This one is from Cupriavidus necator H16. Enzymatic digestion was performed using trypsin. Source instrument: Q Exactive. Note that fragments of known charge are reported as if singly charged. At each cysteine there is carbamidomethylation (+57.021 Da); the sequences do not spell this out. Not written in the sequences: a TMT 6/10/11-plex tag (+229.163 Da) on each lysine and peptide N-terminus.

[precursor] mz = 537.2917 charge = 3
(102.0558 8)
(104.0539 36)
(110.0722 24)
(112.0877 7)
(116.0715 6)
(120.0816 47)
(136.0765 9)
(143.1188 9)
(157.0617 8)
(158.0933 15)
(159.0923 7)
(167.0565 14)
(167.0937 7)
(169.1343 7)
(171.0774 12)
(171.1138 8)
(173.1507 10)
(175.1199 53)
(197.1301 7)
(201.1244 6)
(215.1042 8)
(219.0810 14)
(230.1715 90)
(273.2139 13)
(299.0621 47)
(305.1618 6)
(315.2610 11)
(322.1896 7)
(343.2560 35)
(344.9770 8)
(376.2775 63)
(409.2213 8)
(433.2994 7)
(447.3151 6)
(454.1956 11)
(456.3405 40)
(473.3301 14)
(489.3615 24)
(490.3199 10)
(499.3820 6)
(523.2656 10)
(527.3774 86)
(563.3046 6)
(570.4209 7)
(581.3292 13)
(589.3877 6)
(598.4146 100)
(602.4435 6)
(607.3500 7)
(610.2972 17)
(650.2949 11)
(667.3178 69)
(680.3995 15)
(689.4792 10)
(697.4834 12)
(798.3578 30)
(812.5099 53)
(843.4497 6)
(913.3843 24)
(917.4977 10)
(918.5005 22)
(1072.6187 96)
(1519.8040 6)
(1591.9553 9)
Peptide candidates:
1. LLAAVDMGSNSFR [confident, 99%]
Modifications: only the fixed ones | Chemical formula: C67[13C]4H117N18[15N]O21S | Calculated monoisotopic mass: 1608.8497 Da | Bond coverage: 12 of 12 | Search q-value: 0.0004 | Taxon: Cupriavidus necator | Residues the ladder does not order: none
Interpreted peaks: b(4) (598.41); intact tag (230.17); b(3) (527.38); y(6) (667.32); y(1) (175.12); b(6) (812.51); immonium F (120.08); b(2) (456.34); immonium M (104.05); b(1) (343.26); y(7) (798.36); y(8) (913.38); y(5) (610.30); y(1)-NH3 (158.09); b(5) (697.48); y(6)-NH3 (650.29); a(1) (315.26); y(4) (523.27); internal AV-CO (143.12); internal VD (215.10); y(3) (409.22); internal AV (171.11); immonium R-NH3 (112.09); y(2) (322.19); a(4) (570.42); y(2)-NH3 (305.16); a(3) (499.38)